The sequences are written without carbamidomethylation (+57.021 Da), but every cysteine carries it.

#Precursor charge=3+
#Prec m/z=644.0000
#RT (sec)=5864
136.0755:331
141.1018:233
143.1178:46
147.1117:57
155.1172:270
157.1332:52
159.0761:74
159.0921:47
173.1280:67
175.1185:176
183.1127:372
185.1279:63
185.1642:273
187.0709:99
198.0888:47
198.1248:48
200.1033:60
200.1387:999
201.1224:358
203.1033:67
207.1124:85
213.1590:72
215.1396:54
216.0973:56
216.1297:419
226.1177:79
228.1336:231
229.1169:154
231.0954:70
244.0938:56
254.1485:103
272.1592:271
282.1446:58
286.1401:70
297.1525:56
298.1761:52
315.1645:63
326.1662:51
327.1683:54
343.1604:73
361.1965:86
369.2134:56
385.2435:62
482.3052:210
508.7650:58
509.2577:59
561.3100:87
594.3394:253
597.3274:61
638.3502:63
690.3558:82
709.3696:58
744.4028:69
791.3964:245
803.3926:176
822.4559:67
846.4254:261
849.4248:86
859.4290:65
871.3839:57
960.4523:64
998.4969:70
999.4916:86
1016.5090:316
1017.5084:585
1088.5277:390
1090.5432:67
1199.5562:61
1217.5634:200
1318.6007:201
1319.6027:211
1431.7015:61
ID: NISAILTEAGTDFDHVVK (99%)
Modifications: none
Molecular formula: C85H136N22O29
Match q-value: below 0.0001
Protein match: RidA family protein (IGS65_001790, A0AAX1K384)
Protein's organism: Streptococcus mutans
Residues whose order the peaks leave open: N1-I2, A4-I5, G10-T11
Annotation: y1 147.1117; y3++ 173.1280; a2 200.1387; b2 228.1336; int ISA-H2O 254.1485; int ISA 272.1592; b3-H2O 297.1525; b3 315.1645; int ISAI 385.2435; y4 482.3052; y9++ 509.2577; y5 597.3274; y6 744.4028; y7 859.4290; y9-H2O 999.4916; y9 1017.5084; y10 1088.5277; y11-H2O 1199.5562; y11 1217.5634; y12 1318.6007; y12 13C 1319.6027; y13 1431.7015

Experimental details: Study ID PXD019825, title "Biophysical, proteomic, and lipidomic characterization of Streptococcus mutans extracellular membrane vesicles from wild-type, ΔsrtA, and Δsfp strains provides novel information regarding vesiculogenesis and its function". The sample under study is from Streptococcus mutans serotype C. Protease used: trypsin. The mass spectrometer used for acquisition was Q Exactive HF.